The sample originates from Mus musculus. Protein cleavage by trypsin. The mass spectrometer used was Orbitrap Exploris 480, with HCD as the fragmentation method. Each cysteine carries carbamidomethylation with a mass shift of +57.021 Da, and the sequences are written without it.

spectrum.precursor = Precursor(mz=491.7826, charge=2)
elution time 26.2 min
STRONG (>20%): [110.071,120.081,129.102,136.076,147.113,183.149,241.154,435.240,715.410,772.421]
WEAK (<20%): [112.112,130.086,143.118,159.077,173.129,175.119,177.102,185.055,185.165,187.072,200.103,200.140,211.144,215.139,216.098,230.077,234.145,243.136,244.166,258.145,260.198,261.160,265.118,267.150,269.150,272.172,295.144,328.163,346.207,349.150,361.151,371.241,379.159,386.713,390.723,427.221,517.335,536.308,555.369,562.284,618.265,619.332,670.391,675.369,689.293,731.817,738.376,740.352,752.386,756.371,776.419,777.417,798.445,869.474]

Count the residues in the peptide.
9 residues in total.

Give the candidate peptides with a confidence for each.
LPPLTDAQK, probability 99%

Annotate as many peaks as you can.
y1-H2O (129.102) | y1-NH3 (130.086) | y1 (147.113) | a2 (183.149) | b2 (211.144) | y2-NH3 (258.145) | y3 (346.207) | y7^2+ (386.713) | internal PLTD (427.221) | y8^2+ (435.240) | y5 (562.284) | y6 (675.369) | y7 (772.421) | y8 (869.474)

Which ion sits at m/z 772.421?
Ion y7 is the peak at m/z 772.421: the last 7 residues (PLTDAQK), charge 1+.

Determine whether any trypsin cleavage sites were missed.
Zero.

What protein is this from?
COP9 signalosome complex subunit 7a (Cops7a, Q9CZ04), residues 85 to 93.